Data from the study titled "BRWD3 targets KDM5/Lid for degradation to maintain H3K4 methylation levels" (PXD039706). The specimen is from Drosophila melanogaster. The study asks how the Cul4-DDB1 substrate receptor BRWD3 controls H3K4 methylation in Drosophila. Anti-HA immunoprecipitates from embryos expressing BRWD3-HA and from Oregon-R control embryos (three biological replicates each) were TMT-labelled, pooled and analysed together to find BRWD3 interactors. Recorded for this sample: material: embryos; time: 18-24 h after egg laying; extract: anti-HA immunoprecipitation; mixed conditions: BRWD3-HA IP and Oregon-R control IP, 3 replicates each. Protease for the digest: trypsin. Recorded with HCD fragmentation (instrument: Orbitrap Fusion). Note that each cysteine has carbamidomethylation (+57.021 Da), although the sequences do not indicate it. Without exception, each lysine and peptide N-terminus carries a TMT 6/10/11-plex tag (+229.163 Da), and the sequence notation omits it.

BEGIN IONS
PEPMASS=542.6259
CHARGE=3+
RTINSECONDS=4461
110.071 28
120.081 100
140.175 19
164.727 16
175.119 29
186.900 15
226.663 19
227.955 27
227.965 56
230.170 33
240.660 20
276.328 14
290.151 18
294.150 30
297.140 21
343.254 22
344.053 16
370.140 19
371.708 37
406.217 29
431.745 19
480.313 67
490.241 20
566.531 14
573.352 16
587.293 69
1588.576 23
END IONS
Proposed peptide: LHFDSPIPWER
Confidence in the match: 0.99
Modifications: only the fixed ones | Formula: C74[13C]4H113N18[15N]O19 | Calculated monoisotopic mass: 1624.8565 Da | Mass error: -0.4 ppm | Intensity explained: 61% | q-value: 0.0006 | Order taken from the database: F3-D4, S5-I7, W9-E10
Annotation: immonium F (120.081) | y4 (587.293) | b2 (480.313) | b4 2+ (371.708) | whole tag (230.170) | y4 2+ (294.150) | y1 (175.119) | b5-H2O 2+ (406.217) | immonium H (110.071) | b1 (343.254) | y3 (490.241) | b2 2+ (240.660)